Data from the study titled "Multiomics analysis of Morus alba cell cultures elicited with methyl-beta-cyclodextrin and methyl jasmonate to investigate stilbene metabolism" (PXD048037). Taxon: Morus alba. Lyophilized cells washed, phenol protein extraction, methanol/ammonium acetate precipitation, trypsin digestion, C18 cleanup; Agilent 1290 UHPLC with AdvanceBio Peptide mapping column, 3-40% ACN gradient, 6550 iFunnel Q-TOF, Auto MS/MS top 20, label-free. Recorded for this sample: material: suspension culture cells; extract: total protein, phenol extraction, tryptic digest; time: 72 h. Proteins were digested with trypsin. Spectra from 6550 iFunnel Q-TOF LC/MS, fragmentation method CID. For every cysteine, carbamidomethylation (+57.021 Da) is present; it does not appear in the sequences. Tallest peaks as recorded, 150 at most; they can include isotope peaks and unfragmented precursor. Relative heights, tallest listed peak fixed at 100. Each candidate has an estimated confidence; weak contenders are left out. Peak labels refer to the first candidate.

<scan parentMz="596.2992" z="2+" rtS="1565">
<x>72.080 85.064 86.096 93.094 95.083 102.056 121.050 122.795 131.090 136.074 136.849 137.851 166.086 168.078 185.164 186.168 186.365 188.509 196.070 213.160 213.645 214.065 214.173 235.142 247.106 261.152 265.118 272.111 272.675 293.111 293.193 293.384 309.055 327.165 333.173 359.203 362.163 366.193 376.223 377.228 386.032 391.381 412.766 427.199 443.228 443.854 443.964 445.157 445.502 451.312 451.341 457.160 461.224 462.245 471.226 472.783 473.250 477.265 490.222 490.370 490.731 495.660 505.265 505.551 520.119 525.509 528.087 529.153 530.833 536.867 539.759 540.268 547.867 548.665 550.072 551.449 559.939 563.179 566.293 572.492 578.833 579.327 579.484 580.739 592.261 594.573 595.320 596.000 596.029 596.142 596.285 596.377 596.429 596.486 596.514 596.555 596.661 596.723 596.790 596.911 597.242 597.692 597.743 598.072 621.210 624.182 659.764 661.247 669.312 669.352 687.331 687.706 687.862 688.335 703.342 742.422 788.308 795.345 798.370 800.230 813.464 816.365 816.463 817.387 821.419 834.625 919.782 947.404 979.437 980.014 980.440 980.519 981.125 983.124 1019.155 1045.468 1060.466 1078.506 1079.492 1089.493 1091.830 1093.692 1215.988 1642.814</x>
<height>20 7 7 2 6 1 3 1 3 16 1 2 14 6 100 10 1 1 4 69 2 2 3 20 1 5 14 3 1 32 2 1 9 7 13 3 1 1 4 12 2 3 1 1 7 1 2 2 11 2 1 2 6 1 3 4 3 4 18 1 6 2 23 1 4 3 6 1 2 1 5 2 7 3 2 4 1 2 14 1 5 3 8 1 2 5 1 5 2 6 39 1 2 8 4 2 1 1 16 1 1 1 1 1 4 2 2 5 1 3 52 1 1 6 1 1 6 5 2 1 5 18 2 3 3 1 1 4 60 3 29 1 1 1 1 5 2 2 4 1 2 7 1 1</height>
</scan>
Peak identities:
| m/z | ion |
|---|---|
| 72.08 | imm(V) |
| 86.10 | imm(L/I) |
| 102.06 | imm(E) |
| 136.07 | imm(Y) |
| 185.16 | a2 |
| 186.17 | a2 M+1 |
| 213.16 | b2 |
| 265.12 | int(YE-28) |
| 293.11 | int(YE) |
| 333.17 | y3 |
| 376.22 | b3 |
| 443.23 | y4-18 |
| 490.22 | y8^2+ |
| 505.27 | b4 |
| 539.76 | y9^2+ |
| 687.33 | y6 |
| 688.34 | y6 M+1 |
| 798.37 | y7-18 |
| 979.44 | y8 |
| 980.44 | y8 M+1 |
| 1078.51 | y9 |
ID: LVYEPEQGEK
Probability: 0.99
Chemical formula: C53H82N12O19
Cleavages seen: 5 of 9
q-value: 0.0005
From protein: Isocitrate dehydrogenase [NADP] (L484_007809, W9REQ0)
Precursor neutral mass: 1190.584 Da